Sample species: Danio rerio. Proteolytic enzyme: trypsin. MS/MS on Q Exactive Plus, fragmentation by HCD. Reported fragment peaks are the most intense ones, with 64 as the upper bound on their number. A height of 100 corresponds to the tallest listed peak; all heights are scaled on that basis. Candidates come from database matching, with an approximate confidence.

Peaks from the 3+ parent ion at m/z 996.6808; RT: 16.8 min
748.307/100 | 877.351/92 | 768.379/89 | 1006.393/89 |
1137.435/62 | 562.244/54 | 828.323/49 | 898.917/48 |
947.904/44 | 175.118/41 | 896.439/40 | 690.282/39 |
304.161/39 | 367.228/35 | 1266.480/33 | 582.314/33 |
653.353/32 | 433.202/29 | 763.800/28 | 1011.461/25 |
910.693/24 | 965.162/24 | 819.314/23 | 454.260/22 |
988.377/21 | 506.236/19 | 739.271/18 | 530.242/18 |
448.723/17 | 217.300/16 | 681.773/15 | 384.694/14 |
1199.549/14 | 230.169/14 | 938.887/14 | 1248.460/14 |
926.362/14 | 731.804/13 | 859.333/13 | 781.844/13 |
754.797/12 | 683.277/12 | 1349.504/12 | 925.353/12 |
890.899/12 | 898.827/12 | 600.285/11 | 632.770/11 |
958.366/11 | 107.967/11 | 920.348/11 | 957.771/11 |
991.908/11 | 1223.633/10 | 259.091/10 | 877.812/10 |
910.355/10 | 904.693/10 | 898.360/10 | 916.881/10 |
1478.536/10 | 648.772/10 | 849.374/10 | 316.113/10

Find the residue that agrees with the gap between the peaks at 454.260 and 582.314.
That is a gap of 128.054, so it matches glutamine (Q) (residue mass 128.059).

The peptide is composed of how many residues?
Length: 22 residues.

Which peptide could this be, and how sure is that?
[TMT6plex]-HSQADQDS[Phospho]DS[Phospho]DM[Oxidation]EMEEGEEEER - 0.99

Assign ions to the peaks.
748.307 -> y6, 877.351 -> y7, 768.379 -> b5, 1006.393 -> y8, 1137.435 -> y9, 562.244 -> y4, 175.118 -> y1, 896.439 -> b6, 304.161 -> y2, 367.228 -> b1, 1266.480 -> y10, 582.314 -> b3, 653.353 -> b4, 433.202 -> y3, 1011.461 -> b7, 454.260 -> b2, 988.377 -> y8-H2O, 506.236 -> b7^2, 739.271 -> b11-H3PO4^2, 448.723 -> b6^2, 384.694 -> b5^2, 230.169 -> tag ion, 1248.460 -> y10-H2O, 859.333 -> y7-H2O, 1349.504 -> y11-CH4SO, 259.091 -> internal EE, 316.113 -> internal EEG